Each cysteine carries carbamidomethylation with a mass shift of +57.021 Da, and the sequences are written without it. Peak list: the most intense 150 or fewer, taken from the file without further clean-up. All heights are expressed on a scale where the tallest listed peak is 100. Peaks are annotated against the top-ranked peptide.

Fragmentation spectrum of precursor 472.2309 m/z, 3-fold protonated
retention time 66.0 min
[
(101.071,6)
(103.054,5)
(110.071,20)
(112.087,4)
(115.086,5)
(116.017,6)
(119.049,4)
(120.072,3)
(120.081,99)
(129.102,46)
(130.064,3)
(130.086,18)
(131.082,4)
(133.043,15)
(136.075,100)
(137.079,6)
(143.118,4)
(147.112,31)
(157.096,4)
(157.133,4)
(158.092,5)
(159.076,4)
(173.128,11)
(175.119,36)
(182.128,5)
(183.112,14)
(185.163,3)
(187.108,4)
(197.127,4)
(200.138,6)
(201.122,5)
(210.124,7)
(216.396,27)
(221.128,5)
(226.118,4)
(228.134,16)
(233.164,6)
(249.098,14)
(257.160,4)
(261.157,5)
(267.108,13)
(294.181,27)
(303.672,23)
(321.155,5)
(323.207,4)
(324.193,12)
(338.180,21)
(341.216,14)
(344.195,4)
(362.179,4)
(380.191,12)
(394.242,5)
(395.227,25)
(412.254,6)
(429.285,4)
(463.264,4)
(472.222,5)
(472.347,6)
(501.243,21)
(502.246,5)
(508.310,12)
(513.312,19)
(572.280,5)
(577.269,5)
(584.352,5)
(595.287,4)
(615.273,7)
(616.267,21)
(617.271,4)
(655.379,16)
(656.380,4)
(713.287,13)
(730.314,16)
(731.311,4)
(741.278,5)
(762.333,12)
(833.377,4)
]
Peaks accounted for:
mz,ion
101.071,a1
112.087,R-NH3 immonium
133.043,C(cam) immonium
136.075,Y immonium
137.079,Y immonium isotope
158.092,y1-NH3
175.119,y1
200.138,a2
210.124,b2-H2O
228.134,b2
321.155,y2-NH3
323.207,b3-H2O
324.193,b3-NH3
338.180,y2
341.216,b3
394.242,b4-H2O
395.227,b4-NH3
412.254,b4
501.243,y3
502.246,y3 isotope
572.280,b5
616.267,y4
617.271,y4 isotope
713.287,y5-NH3
730.314,y5
731.311,y5 isotope
Call: QVLACLNDYYR, very high
Modifications: only the fixed ones
Elemental formula: C62H95N17O19S
Calculated monoisotopic mass: 1413.6711 Da
Bonds covered: 9 of 10
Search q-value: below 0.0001
Source protein: Cysteine desulfurase (IGS65_006575, A0AAX1K0X7)
Position in protein: 38-48
Organism: Streptococcus mutans
Measured neutral mass: 1413.671 Da
Order taken from the database: Q1-V2
Likely co-fragmented peptide: DLRDDFAAPQLR [z=3] - y4 513.312, y5 584.352, b5 615.273, b6 762.333, b7 833.377

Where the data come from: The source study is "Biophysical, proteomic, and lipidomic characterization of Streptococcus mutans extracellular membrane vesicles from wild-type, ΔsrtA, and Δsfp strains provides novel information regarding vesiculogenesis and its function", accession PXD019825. The origin of the sample is Streptococcus mutans serotype C. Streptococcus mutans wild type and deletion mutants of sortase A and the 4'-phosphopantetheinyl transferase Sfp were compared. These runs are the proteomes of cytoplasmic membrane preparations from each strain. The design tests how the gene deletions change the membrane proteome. Bligh and Dyer protein extraction, trypsin/Lys-C digestion, nanoLC on C18 with a 260 min gradient, Q Exactive HF Orbitrap, label-free, data-dependent acquisition. The sample: material: cytoplasmic membrane; medium: Terleckyj defined medium; genotype: wild type. The proteins underwent trypsin digestion. The mass spectrometer was Q Exactive HF.